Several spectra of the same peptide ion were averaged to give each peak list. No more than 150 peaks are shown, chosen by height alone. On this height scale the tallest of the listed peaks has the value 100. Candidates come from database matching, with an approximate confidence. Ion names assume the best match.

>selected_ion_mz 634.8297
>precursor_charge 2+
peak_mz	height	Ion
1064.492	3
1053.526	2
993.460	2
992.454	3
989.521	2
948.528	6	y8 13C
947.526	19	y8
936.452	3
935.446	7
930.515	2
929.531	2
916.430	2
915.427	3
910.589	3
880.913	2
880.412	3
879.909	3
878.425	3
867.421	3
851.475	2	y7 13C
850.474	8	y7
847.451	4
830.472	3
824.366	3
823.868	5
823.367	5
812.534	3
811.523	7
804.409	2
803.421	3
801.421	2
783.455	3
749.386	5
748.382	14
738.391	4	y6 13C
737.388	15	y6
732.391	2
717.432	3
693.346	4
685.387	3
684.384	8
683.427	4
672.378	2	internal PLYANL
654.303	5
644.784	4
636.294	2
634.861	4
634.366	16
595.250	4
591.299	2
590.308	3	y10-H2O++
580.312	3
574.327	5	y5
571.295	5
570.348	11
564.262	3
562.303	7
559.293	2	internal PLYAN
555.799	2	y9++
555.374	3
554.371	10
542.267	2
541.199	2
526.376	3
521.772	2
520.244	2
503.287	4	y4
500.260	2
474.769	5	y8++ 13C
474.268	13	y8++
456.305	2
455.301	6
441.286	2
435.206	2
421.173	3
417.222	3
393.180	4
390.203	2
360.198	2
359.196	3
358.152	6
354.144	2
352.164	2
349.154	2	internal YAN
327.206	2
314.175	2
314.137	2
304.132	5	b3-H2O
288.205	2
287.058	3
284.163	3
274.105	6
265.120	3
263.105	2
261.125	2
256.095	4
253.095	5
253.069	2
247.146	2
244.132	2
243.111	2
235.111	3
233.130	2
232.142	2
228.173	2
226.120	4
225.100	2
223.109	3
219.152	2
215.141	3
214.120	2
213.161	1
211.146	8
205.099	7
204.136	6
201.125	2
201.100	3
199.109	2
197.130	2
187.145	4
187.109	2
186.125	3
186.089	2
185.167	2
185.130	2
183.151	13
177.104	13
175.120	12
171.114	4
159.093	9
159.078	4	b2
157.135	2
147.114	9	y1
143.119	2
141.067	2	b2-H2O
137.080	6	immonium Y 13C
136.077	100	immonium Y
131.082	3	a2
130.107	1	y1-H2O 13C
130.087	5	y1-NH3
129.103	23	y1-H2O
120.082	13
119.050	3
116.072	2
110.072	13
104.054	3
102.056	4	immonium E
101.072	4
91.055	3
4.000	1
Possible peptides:
  ASYPLYANLEK (99%)
PTMs: none
Source protein: Lipophilic envelope-spanning tunnel protein B (letB, P76272)
Protein positions: 493-503
Species: Escherichia coli

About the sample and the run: The sample material stems from Escherichia coli. Peptides were fragmented with HCD.